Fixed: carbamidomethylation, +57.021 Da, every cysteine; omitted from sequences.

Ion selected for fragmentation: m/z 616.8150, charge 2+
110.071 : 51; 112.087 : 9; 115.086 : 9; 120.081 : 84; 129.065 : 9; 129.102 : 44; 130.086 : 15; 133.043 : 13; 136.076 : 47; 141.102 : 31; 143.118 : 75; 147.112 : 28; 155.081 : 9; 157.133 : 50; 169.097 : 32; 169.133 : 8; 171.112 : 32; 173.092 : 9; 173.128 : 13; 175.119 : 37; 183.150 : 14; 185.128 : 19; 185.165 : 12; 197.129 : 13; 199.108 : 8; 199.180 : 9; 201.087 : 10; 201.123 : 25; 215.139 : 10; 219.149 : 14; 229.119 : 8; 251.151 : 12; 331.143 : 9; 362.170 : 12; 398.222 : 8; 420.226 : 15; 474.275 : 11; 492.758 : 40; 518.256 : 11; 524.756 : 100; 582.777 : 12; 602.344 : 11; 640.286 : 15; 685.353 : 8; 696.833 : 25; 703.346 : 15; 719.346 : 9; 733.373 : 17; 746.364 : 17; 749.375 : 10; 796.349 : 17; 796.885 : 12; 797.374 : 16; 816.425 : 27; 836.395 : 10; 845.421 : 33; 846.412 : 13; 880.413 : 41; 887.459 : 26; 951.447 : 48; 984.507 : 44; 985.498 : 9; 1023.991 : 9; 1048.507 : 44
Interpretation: ALPAMM[+15.9949]QWIR (prob. 0.75); else ALPAM[+15.9949]MQWIR (prob. 0.25)
From protein: PI-PLC X domain-containing protein 3 (Plcxd3, Q8BLJ3); Residues: 272-281
Interpreted peaks under the best match: {"y1": 175.119, "y4": 602.344, "y5": 749.375, "y6": 880.413, "y7": 951.447, "y8": 1048.507, "y8++": 524.756, "b2": 185.128, "y7-CH4SO": 887.459, "y8-CH4SO": 984.507, "y8-CH4SO++": 492.758, "a2": 157.133, "R-NH3 immonium": 112.087}

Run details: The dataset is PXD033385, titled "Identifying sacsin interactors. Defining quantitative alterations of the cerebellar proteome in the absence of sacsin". Species listed for the study: Homo sapiens and Mus musculus. Protein digestion was performed with trypsin. Dissociation method: HCD.